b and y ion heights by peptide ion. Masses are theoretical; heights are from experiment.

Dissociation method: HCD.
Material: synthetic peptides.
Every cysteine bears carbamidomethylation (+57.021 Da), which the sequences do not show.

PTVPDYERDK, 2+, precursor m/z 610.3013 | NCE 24
147.113	2	y1
199.108	14	b2
262.140	1	y2
298.176	20	b3
418.241	2	y3
461.717	10	y7²⁺
510.256	4	b5
511.251	18	y8²⁺
537.249	4	b9²⁺
547.283	1	y4
561.775	5	y9²⁺
710.347	7	y5
825.374	2	y6
922.427	100	y7
958.463	1	b8
1021.495	8	y8
1073.490	3	b9
1122.543	3	y9

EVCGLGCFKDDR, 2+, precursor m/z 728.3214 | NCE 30
175.119	26	y1
229.118	10	b2
290.146	59	y2
389.149	8	b3
405.173	11	y3
446.170	8	b4
449.198	8	y7²⁺
505.740	5	y8²⁺
533.268	9	y4
534.251	13	y9²⁺
559.254	2	b5
614.266	100	y10²⁺
663.800	18	y11²⁺
680.336	14	y5
840.367	15	y6
897.388	86	y7
1010.472	16	y8
1067.494	52	y9
1166.497	19	b10
1227.525	37	y10
1281.524	5	b11

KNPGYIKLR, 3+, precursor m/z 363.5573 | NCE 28
175.119	93	y1
208.653	4	y3²⁺
243.145	4	b2
265.195	6	y4²⁺
288.203	48	y2
375.237	14	y6²⁺
397.219	7	b4
416.298	36	y3
423.763	100	y7²⁺
457.777	10	b8²⁺
480.785	29	y8²⁺
529.382	13	y4
560.283	11	b5
692.445	9	y5
749.467	14	y6

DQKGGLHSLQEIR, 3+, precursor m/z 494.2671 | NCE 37
175.119	30	y1
244.093	15	b2
273.156	3	y4²⁺
288.203	64	y2
368.690	7	b7²⁺
372.188	2	b3
412.206	4	b8²⁺
417.246	14	y3
441.743	34	y7²⁺
486.231	3	b5
498.285	2	y8²⁺
526.796	4	y9²⁺
532.778	1	b10²⁺
545.304	46	y4
555.307	31	y10²⁺
599.315	7	b6
619.354	28	y11²⁺
658.388	44	y5
736.374	1	b7
745.420	100	y6
823.406	1	b8
882.479	21	y7
936.490	1	b9
995.563	1	y8
1052.585	2	y9
1109.606	5	y10

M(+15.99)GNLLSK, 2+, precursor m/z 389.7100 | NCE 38
147.113	61	y1
205.064	23	b2
234.145	100	y2
319.107	16	b3
347.229	26	y3
432.191	4	b4
460.313	8	y4
574.356	2	y5
631.377	9	y6

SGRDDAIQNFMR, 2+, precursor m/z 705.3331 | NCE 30
175.119	100	y1
301.162	10	b3
416.189	12	b4
479.223	8	b9²⁺
531.216	87	b5
567.271	13	y4
602.253	10	b6
695.329	14	y5
715.337	16	b7
843.396	16	b8
879.451	76	y7
994.477	13	y8
1104.507	13	b10
1109.504	15	y9
1235.547	15	b11

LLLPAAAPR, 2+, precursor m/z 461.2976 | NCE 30
175.119	1	y1
227.175	69	b2
243.145	1	y5²⁺
272.172	1	y2
291.672	77	y6²⁺
340.259	7	b3
343.209	2	y3
348.214	21	y7²⁺
414.246	8	y4
437.312	1	b4
485.283	12	y5
582.336	100	y6
695.420	17	y7
808.504	2	y8

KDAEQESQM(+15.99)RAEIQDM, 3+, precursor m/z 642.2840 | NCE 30
150.058	55	y1
244.129	10	b2
265.085	57	y2
315.166	9	b3
351.159	4	b6²⁺
393.144	4	y3
444.209	8	b4
572.267	14	b5
610.272	16	b10²⁺
645.791	9	b11²⁺
701.310	18	b6
710.312	100	b12²⁺
766.854	49	b13²⁺
830.883	43	b14²⁺
888.397	42	b15²⁺

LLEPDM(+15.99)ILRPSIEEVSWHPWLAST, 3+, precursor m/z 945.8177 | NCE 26
120.066	16	y1
207.098	38	y2
227.175	6	b2
549.305	29	b9²⁺
674.351	18	y6
762.411	9	b13²⁺
811.410	14	y7
826.932	10	b14²⁺
828.417	7	b7
869.925	9	y15²⁺
876.466	7	b15²⁺
997.489	13	y8
1004.518	11	y17²⁺
1081.551	21	b18²⁺
1084.521	21	y9
1097.602	100	b9
1183.589	13	y10
1223.117	7	b20²⁺
1240.618	6	y21²⁺
1279.659	25	b21²⁺
1281.687	5	b11
1312.632	8	y11
1315.178	49	b22²⁺
1358.694	6	b23²⁺
1394.771	5	b12
1441.675	10	y12
1738.844	19	y15